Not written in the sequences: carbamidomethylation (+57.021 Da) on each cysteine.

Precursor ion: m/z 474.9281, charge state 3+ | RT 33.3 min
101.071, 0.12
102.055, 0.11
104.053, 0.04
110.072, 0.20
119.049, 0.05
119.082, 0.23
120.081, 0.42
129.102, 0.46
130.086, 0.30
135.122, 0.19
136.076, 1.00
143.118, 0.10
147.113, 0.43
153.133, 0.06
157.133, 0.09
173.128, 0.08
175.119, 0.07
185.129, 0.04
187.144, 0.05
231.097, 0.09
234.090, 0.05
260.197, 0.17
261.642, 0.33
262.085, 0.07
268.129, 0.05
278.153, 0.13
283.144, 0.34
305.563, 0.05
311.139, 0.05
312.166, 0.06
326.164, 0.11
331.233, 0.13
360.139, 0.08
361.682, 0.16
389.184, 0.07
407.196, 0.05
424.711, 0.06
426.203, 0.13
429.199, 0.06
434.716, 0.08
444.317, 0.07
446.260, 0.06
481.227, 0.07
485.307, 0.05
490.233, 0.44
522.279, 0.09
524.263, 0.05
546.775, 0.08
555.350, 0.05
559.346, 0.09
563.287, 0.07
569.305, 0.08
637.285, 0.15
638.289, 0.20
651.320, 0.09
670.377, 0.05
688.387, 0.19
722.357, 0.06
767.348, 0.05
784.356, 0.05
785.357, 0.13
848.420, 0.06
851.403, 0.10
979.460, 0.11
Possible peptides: {"HRLDEAEQLALK": "50%", "HRLDEAEQIALK": "50%"}
The I/L forms fit the peaks equally well.
Fragment matches (first sequence): 147.113 is y1 | 260.197 is y2 | 331.233 is y3 | 444.317 is y4 | 522.279 is b4 | 261.642 is b4++ | 651.320 is b5 | 326.164 is b5++ | 722.357 is b6 | 361.682 is b6++ | 851.403 is b7 | 426.203 is b7++ | 979.460 is b8 | 490.233 is b8++ | 546.775 is b9++ | 129.102 is y1-H2O | 130.086 is y1-NH3 | 555.350 is y5-NH3 | 481.227 is b8-H2O++ | 429.199 is int(LDEA) | 101.071 is immonium Q | 102.055 is immonium E | 110.072 is immonium H

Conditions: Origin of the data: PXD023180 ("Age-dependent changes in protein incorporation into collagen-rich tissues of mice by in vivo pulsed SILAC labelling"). Source organism: Mus musculus. Sample details: treatment: pulsed SILAC heavy lysine diet. The protease used was trypsin. Frag. method: HCD.